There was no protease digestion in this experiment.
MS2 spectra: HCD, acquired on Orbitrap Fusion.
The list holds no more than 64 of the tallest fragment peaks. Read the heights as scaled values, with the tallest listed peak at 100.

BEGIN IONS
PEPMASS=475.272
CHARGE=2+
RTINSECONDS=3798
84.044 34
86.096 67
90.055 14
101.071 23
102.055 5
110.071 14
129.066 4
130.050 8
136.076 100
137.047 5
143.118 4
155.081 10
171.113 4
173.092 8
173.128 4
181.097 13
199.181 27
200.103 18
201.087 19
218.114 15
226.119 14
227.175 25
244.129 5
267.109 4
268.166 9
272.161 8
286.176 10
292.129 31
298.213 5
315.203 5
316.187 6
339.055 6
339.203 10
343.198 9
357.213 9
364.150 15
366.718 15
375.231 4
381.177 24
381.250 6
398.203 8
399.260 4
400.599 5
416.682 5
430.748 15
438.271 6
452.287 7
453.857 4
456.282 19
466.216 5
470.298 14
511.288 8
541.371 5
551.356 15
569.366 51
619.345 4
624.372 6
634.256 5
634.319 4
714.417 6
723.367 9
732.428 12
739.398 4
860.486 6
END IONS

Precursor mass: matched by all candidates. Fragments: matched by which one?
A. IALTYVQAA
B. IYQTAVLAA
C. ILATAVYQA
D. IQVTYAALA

Candidate C, ILATAVYQA.

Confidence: 99%
Peak assignments:
* 136.076 = Imm-Y
* 86.096 = Imm-L/I
* 569.366 = b6
* 84.044 = Imm-Q-NH3
* 292.129 = YQ internal
* 199.181 = a2
* 227.175 = b2
* 381.177 = y3
* 101.071 = Imm-Q
* 201.087 = y2-NH3
* 200.103 = y2-H2O
* 551.356 = b6-H2O
* 218.114 = y2
* 364.150 = y3-NH3
* 226.119 = ATA-H2O internal
* 470.298 = b5
* 90.055 = y1
* 732.428 = b7
* 286.176 = LAT internal
* 155.081 = AT-H2O internal
* 723.367 = y7
* 343.198 = ATAV internal
* 268.166 = LAT-H2O internal
* 357.213 = LATA internal
* 173.092 = AT internal
* 272.161 = TAV internal
* 452.287 = b5-H2O
* 714.417 = b7-H2O
* 860.486 = b8
* 381.250 = b4-H2O
* 541.371 = a6
* 244.129 = ATA internal
* 298.213 = b3
* 399.260 = b4
* 171.113 = AV internal
* 634.319 = y6-H2O
* 143.118 = AV-CO internal